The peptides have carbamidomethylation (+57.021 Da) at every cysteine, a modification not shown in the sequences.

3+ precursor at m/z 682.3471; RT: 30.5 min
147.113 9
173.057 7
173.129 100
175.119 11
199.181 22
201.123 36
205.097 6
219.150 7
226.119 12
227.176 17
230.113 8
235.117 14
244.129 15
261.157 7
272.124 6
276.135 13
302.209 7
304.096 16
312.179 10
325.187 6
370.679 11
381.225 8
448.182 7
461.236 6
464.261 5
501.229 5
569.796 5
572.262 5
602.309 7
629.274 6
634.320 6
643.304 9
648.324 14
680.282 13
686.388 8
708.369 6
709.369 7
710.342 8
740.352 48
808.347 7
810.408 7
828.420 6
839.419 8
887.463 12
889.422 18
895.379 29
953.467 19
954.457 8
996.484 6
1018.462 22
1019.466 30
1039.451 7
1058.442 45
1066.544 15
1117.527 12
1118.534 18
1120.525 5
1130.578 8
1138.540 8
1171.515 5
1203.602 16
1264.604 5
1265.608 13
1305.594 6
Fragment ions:
  173.057 b2+
  175.119 y1+
  244.129 a3+
  272.124 b3+
  312.179 y2+
  370.679 y6++
  464.261 internal-VHLN
  501.229 b5+
  572.262 y4+
  602.309 y10++
  643.304 y5+
  740.352 y6+
  828.420 y14-NH3++
  839.419 y7+
  887.463 y15++
  953.467 y8+
  1066.544 y9+
  1203.602 y10+
Sequence: DGVTQELVHLNVPAMEHR
Reliability: near certain
Molecular formula: C87H141N27O28S
Calculated mass: 2044.0160 Da
Matched intensity: 25%
Bond coverage: 12 of 17
Protein match: Alpha-1-B glycoprotein (A1BG, A0A452RZ81)
Measured neutral mass: 2044.019 Da
Residues the ladder does not order: D1-G2, T4-Q5, E6-V8, M15-E16

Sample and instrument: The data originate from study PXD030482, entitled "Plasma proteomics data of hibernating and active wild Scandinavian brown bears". Sampled organism(s): Ursus arctos arctos. Experimental condition: material: blood plasma (EDTA); extract: 50K MWCO filter permeate. The protease here was trypsin. Which instrument and fragmentation? Q Exactive HF and HCD.